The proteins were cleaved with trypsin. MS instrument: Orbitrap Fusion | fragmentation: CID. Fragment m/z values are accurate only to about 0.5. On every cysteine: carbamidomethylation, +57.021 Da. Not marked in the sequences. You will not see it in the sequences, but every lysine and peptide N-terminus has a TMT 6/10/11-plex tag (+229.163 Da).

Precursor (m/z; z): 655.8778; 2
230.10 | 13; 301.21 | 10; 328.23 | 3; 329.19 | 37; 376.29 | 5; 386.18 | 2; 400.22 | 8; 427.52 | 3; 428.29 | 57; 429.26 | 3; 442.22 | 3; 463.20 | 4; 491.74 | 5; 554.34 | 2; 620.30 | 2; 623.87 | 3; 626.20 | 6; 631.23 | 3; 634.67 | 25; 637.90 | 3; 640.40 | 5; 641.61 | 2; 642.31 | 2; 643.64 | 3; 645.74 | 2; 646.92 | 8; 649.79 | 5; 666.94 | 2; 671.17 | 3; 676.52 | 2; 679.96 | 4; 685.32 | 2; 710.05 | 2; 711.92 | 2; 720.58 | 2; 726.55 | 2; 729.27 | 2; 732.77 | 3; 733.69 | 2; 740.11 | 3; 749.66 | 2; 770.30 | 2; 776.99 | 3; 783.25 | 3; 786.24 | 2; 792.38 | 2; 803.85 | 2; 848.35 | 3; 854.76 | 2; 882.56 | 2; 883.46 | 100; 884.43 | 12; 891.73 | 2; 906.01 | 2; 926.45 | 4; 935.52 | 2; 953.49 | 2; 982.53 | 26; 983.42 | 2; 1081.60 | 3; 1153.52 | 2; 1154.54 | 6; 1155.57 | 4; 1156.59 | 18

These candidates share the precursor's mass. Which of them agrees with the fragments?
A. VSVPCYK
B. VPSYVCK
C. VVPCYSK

Answer: C

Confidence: 0.99
Assignments:
376.29 → y1
463.20 → y2
883.46 → y5
442.22 → y5++
982.53 → y6
491.74 → y6++
329.19 → b1
428.29 → b2
685.32 → b4
848.35 → b5
935.52 → b6
301.21 → a1
400.22 → a2
646.92 → p-H2O++
429.26 → b2 M+1
884.43 → y5 M+1
983.42 → y6 M+1